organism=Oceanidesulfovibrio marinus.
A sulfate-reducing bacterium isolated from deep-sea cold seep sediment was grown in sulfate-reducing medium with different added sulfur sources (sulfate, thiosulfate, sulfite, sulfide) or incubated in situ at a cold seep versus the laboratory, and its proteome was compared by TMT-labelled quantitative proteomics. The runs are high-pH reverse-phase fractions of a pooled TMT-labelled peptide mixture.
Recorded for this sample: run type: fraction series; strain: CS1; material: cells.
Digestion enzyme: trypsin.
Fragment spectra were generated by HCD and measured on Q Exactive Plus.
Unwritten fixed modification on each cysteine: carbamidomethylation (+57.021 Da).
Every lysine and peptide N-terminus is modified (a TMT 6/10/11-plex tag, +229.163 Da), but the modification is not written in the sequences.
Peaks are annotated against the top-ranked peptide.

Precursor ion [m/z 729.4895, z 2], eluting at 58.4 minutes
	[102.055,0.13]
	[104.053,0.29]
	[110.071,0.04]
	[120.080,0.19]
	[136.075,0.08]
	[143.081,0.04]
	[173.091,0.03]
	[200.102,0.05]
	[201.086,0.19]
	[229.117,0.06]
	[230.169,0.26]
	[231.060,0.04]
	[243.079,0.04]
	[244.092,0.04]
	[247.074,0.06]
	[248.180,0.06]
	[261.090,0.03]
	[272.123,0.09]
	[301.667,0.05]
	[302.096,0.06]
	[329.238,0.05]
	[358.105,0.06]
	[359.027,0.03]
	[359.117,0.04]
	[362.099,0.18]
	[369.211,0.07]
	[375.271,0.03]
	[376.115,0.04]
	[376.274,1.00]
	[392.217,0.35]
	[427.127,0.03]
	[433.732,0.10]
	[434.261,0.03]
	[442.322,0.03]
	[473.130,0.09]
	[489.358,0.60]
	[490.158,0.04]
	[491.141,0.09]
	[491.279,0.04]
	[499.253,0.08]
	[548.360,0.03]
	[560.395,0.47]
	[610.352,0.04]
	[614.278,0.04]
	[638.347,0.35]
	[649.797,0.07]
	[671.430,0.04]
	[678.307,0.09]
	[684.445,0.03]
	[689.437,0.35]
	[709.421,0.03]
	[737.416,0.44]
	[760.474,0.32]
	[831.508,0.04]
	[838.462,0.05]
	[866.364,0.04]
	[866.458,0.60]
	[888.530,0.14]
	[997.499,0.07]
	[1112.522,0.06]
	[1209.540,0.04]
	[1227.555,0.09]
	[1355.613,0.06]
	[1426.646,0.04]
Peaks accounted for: {"102.055": "imm E", "230.169": "intact tag", "329.238": "b1", "376.274": "y1", "442.322": "b2", "548.360": "y3", "684.445": "b4"}
Possible identities: {"VLLEILTAK": "strong"}
PTMs: only the fixed ones
Formula: C63[13C]8H126N12[15N]2O17
Monoisotopic mass: 1456.9634 Da
Mass error: +0.7 ppm
Matched intensity: 18%
Bond coverage: 5 of 8
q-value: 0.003
Source protein: Anthranilate synthase component I family protein (DQK91_05025, A0A6P1ZKA9)
Species: Oceanidesulfovibrio marinus
Observed mass: 1456.964 Da
Order not shown by the fragments: L3-E4, T7-A8
Further peaks fit a co-eluting peptide: GFGFVEMDDAGAAEAIK (3+), giving b2 434.261, y2 489.358, b3 491.279, y3 560.395, b4 638.347, y4 689.437, b5 737.416, y5 760.474, y6 831.508, b6 866.458, y7 888.530, b7 997.499, b8 1112.522, b9 1227.555, b11 1355.613, b12 1426.646